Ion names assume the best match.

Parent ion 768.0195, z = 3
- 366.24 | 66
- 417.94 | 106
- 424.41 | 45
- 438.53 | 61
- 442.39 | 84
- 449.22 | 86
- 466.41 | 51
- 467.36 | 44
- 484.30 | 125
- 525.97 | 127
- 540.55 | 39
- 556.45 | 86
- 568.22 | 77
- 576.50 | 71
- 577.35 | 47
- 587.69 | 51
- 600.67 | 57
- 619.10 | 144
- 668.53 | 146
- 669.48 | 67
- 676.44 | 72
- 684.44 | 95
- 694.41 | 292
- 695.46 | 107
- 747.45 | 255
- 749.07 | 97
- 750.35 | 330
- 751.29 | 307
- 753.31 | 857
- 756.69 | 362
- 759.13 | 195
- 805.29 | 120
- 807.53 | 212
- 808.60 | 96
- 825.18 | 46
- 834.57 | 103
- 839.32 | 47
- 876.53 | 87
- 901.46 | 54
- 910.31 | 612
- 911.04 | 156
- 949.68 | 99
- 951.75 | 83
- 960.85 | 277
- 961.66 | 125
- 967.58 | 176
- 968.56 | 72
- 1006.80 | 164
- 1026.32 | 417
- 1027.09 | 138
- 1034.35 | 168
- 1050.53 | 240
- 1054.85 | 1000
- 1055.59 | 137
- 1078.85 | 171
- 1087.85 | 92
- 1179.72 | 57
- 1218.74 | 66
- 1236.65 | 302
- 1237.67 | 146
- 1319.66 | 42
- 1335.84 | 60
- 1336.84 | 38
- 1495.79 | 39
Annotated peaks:
* 576.50 = y5
* 834.57 = y7 +EE
* 417.94 = y7(2+)
* 1050.53 = y9 +TD
* 525.97 = y9(2+)
* 1179.72 = y10 +E
* 1236.65 = y11 +G
* 619.10 = y11(2+)
* 1495.79 = y13 +C(+57.02)V
* 805.29 = y14(2+) +I
* 910.31 = y16(2+) +PI
* 960.85 = y17(2+) +T
* 1026.32 = y18(2+) +M
* 684.44 = y18(3+)
* 1054.85 = y19(2+) +G
* 484.30 = b4
* 694.41 = b6 +PI
* 807.53 = b7 +I
* 967.58 = b8 +C(+57.02)
* 1006.80 = b17(2+)
* 1078.85 = b19(2+) +SG
* 951.75 = y17-18(2+)
* 366.24 = b3-17
* 676.44 = b6-18
* 668.53 = y12(2+) or b12-18(2+)
* 949.68 = y8 or b8-18
* 695.46 = b6 iso1
* 808.60 = b7 iso1
* 968.56 = b8 iso1
* 1237.67 = y11 iso1
Best candidate: (+57.02)-HGMTPIIC(+57.02)VGETDEERESGK (confidence 0.75); or H(+57.02)GMTPIIC(+57.02)VGETDEERESGK (confidence 0.15)
Positional isomers that this scan does not fully resolve.
Protein: Triosephosphate isomerase (tpiA, A6QF83)
Residues: 121-140
Taxon: Staphylococcus aureus

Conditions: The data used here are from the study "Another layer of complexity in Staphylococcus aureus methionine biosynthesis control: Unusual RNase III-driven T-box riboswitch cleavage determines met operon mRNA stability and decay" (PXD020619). Sample species: Staphylococcus aureus subsp. aureus str. Newman. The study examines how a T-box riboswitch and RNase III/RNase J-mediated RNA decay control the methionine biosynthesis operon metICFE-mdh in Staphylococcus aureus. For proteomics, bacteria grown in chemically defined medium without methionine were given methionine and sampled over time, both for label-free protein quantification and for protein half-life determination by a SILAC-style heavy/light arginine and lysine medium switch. The sample: strain: Newman; material: cells; medium: chemically defined medium without methionine; treatment: methionine addition after methionine deprivation; dose: 10 mM methionine. Digestion of the proteins employed trypsin. Expect fragment mass errors of up to 0.5 m/z.